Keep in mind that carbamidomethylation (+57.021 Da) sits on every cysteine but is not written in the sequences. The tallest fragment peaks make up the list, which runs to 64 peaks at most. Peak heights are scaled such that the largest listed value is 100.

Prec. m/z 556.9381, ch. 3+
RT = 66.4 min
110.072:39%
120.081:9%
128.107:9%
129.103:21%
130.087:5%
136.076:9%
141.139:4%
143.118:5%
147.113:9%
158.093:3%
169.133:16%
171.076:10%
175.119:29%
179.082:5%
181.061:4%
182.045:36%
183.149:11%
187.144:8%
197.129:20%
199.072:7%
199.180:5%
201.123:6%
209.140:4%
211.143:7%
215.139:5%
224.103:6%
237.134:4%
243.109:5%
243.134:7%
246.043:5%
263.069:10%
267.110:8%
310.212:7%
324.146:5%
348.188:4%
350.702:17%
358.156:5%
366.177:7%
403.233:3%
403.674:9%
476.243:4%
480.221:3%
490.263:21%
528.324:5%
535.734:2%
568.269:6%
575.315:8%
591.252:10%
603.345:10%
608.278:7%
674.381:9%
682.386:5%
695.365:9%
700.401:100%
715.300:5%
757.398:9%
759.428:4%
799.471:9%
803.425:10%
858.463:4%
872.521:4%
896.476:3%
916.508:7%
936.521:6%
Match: N(deam)M(ox)QNVEHVPLSLDR, 98%
PTMs: deamidation on N1 and oxidation on M2; Chemical formula: C69H113N21O25S; Calculated monoisotopic mass: 1667.7937 Da; Intensity explained: 57%; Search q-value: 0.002; Taxon: Homo sapiens; Precursor neutral mass: 1667.792 Da; Order taken from the database: N1-M2, Q3-E6, L12-D13
Matched peaks:
* 700.401 = y6
* 110.072 = Imm-H
* 175.119 = y1
* 490.263 = y4
* 197.129 = internal-VP
* 350.702 = y6(2+)
* 169.133 = internal-VP-CO
* 183.149 = internal-PL-CO
* 263.069 = b2
* 603.345 = y5
* 799.471 = y7
* 695.365 = y12-NH3(2+)
* 267.110 = internal-EH
* 211.143 = internal-PL
* 199.072 = b2-CH4SO
* 366.177 = internal-VEH
* 310.212 = internal-VPL
* 936.521 = y8
* 201.123 = internal-LS
* 682.386 = y6-H2O
* 246.043 = b2-NH3
* 243.109 = internal-QN
* 209.140 = internal-HV-CO
* 237.134 = internal-HV
* 158.093 = y1-NH3
* 480.221 = internal-NVEH
* 403.233 = y3

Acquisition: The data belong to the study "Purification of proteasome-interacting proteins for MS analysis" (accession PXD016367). The material is from Homo sapiens. Conditions of this sample: strain: HCT116; material: cells; genotype: PSMD6-EGFP-3xFLAG knock-in (homozygous); treatment: formaldehyde cross-linking 0.2%; extract: anti-FLAG pull-down, FLAG peptide elution. The sample was digested using trypsin. Note that the data were acquired on Q Exactive with HCD fragmentation.